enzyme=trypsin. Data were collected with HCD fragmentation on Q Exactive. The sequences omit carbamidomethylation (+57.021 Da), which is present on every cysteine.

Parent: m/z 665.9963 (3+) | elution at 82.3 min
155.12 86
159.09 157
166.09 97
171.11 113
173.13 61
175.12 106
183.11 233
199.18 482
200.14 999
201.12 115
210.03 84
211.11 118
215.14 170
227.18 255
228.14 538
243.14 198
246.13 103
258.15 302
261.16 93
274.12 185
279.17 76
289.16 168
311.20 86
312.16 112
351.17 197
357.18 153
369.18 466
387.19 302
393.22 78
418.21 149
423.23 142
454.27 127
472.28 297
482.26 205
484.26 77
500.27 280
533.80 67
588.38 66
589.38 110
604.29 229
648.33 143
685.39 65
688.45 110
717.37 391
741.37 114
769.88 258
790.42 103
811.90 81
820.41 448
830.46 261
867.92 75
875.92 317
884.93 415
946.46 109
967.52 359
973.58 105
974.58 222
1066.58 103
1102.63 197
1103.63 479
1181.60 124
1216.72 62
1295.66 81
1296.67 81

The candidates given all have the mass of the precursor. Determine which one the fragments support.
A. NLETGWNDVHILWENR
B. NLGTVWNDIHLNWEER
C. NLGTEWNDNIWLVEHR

The answer is A.

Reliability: high, 99%
Peak assignments: 200.14: a2, 228.14: b2, 199.18: int(IL-CO), 820.41: y13^2+, 884.93: y14^2+, 717.37: y5, 967.52: y7, 875.92: y14-H2O^2+, 830.46: y6, 769.88: y12^2+, 227.18: int(IL), 604.29: y4, 243.14: int(LE), 215.14: int(LE-CO), 289.16: y2, 159.09: W immonium, 357.18: b3, 418.21: y3, 648.33: y10^2+, 1181.60: y9, 211.11: b2-NH3, 741.37: y11^2+, 175.12: y1, 1066.58: y8, 1296.67: y10 isotope, 1295.66: y10, 811.90: y13-NH3^2+, 484.26: y7^2+, 533.80: y8^2+